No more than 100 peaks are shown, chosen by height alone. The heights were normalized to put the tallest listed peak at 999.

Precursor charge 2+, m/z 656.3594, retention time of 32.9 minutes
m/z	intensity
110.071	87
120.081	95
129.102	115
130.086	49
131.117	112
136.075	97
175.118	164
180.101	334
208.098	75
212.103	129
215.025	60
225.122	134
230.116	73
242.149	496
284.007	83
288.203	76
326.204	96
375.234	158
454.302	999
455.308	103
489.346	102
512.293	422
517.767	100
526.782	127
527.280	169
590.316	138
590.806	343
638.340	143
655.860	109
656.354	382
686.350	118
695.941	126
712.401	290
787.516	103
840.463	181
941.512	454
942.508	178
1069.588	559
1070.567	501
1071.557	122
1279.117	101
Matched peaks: 175.118 = y1 +R, 288.203 = y2 +L, 375.234 = y3 +S, 512.293 = y4 +H, 712.401 = y6 +SL, 840.463 = y7 +Q, 941.512 = y8 +T, 1069.588 = y9 +Q, 242.149 = b2 +LQ, 686.350 = b6, 526.782 = y9-17^2, 590.316 = y10-18^2, 590.806 = y10-17^2, 225.122 = b2-17, 655.860 = prec^2, 110.071 = imm. H, 527.280 = y9-17^2 13C, 942.508 = y8 13C
Possible sequences:
#1 LQQTQSLHSLR as its M+1 isotope (probable, 90%)
Elemental formula: C55H95N19O18; From protein: DNA fragmentation factor subunit alpha (DFFA, O00273); Observed mass: 1310.704 Da (M+1 peak)

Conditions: The biological source of the sample is Homo sapiens. The sample was digested using trypsin. Which fragmentation method? HCD.